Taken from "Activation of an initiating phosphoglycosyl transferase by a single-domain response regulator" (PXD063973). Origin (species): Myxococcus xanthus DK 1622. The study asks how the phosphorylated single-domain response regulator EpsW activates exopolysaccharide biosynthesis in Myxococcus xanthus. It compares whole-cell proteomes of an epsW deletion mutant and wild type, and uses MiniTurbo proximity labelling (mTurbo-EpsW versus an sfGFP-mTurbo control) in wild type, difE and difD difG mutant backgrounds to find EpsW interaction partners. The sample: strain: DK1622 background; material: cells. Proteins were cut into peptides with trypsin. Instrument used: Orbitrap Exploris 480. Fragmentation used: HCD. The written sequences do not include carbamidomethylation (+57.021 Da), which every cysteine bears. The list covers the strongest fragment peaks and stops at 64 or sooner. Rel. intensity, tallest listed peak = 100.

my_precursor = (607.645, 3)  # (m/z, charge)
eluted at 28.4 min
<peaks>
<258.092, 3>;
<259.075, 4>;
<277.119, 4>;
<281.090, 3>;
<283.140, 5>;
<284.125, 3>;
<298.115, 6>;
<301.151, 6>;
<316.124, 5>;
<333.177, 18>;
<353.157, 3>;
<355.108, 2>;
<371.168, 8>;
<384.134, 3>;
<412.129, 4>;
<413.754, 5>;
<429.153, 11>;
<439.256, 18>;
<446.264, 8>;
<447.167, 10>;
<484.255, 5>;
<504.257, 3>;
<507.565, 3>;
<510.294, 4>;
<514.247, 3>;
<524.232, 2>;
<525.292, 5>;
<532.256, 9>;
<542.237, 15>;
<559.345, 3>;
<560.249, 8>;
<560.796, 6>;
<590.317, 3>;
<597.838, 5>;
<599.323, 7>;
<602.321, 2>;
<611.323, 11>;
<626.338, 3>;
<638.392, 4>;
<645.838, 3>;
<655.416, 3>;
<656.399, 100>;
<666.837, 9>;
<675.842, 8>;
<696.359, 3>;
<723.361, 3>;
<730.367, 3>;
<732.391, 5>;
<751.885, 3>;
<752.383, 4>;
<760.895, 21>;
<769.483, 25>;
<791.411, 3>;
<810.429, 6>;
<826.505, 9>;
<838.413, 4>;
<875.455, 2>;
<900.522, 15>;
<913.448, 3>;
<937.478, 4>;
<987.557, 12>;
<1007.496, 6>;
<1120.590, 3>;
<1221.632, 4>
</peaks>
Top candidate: NSVGLETLDH(+15.99)LTHNVR
P(correct): 70%
Other possibilities: other - 30%
Measured neutral mass: 1819.913 Da
Marked peaks: 760.895 (y13^2) | 611.323 (y10^2) | 666.837 (y11-H2O^2) | 675.842 (y11^2) | 810.429 (y14^2) | 560.796 (y9^2) | 1007.496 (y8) | 301.151 (b3) | 732.391 (y12^2) | 525.292 (y4) | 283.140 (b3-H2O) | 752.383 (y13-NH3^2) | 1221.632 (y10) | 1120.590 (y9) | 751.885 (y13-H2O^2) | 353.157 (int. THN) | 626.338 (y5) | 504.257 (y8^2) | 284.125 (b3-NH3) | 875.455 (y7-NH3) | 602.321 (y10-H2O^2)